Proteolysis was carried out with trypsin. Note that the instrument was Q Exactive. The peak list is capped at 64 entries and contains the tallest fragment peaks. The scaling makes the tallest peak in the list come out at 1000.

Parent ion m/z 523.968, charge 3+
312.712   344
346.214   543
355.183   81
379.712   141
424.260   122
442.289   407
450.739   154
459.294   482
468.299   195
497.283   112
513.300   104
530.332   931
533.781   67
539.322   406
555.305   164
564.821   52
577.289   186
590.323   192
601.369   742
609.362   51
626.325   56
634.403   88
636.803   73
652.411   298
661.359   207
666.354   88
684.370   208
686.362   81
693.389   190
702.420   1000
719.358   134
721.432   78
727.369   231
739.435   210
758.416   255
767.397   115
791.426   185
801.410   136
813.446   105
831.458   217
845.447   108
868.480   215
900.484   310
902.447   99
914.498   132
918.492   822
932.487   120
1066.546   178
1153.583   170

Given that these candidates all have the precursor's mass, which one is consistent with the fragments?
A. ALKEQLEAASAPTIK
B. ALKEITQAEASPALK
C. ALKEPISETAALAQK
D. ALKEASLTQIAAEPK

C: ALKEPISETAALAQK. Counting the matched b and y ions gives 2 for A, 3 for B, 13 for C and 3 for D.

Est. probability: 99%
Ions assigned:
m/z 346.214: y3
m/z 424.260: b4-H2O
m/z 459.294: y4
m/z 513.300: y5-NH3
m/z 530.332: y5
m/z 539.322: b5
m/z 564.821: y11(2+)
m/z 601.369: y6
m/z 652.411: b6
m/z 693.389: y13(2+)
m/z 702.420: y7
m/z 721.432: b7-H2O
m/z 739.435: b7
m/z 813.446: y8-H2O
m/z 831.458: y8
m/z 868.480: b8
m/z 900.484: y9-H2O
m/z 918.492: y9